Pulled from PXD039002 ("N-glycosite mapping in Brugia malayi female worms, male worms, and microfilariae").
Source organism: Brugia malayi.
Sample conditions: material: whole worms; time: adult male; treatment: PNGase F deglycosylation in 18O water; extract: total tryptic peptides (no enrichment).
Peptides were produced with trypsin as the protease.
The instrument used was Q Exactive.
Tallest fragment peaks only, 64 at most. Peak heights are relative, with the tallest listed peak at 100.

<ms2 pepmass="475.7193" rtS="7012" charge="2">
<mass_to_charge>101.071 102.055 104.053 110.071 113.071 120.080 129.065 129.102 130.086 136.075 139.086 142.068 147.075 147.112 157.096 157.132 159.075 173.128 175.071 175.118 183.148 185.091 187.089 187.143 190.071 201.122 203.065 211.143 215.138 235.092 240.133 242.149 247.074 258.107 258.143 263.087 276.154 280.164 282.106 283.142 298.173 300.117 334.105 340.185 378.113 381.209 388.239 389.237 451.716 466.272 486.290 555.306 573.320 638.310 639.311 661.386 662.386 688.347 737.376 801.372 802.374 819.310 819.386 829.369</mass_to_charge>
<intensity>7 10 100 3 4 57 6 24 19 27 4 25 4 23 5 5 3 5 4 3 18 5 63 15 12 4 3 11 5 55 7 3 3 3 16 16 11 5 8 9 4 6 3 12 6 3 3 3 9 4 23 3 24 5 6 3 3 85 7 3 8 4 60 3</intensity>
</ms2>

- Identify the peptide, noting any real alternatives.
  MMDSPLEK, 99%

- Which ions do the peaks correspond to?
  [(102.055, "imm. E"), (104.053, "imm. M"), (129.102, "y1-18"), (130.086, "y1-17"), (147.112, "y1"), (157.096, "int. SP-28"), (175.071, "int. DS-28"), (183.148, "int. PL-28"), (185.091, "int. SP"), (203.065, "int. DS"), (211.143, "int. PL"), (235.092, "a2"), (247.074, "int. MD"), (258.143, "y2-18"), (263.087, "b2"), (276.154, "y2"), (280.164, "int. SPL-18"), (282.106, "int. DSP-18"), (298.173, "int. SPL"), (300.117, "int. DSP"), (334.105, "int. MDS"), (340.185, "int. PLE"), (378.113, "b3"), (389.237, "y3"), (486.290, "y4"), (555.306, "y5-18"), (573.320, "y5"), (688.347, "y6"), (801.372, "y7-18"), (819.386, "y7")]

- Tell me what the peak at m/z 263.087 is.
  You are looking at b2 at m/z 263.087, which corresponds to the first 2 residues (MM), charge 1+.

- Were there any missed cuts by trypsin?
  None were missed.